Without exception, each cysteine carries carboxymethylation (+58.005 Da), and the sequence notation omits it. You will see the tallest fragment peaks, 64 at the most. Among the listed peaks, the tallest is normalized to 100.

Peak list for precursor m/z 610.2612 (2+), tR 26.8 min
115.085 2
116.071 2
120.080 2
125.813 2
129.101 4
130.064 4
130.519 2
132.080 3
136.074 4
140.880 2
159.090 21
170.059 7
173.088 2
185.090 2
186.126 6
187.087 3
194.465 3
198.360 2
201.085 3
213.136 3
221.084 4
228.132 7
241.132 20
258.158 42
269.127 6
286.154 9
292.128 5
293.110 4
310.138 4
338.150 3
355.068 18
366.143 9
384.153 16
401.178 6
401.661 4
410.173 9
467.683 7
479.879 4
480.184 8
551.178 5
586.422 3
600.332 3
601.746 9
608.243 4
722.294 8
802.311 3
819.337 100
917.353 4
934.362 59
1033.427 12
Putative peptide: WVDPNQGCSR [99%]
Mods: only the fixed ones; Calculated monoisotopic mass: 1218.5088 Da; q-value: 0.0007; Taxon: Homo sapiens; Observed mass: 1218.508 Da; Specificity: one end was not made by the enzyme; Order taken from the database: G7-R10
Ions assigned:
  819.337 y7
  934.362 y8
  258.158 a2
  159.090 W immonium
  1033.427 y9
  410.173 y7++
  286.154 b2
  601.746 parent-NH3++
  480.184 y4
  722.294 y6
  467.683 y8++
  401.178 b3
  401.661 y7-NH3++
  608.243 y5
  802.311 y7-NH3

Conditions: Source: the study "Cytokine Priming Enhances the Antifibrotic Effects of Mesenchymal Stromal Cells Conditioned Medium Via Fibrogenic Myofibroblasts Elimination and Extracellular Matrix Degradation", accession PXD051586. In terms of species, the sample is from Homo sapiens. Digestion enzyme: trypsin. The peptides were measured on Orbitrap Fusion.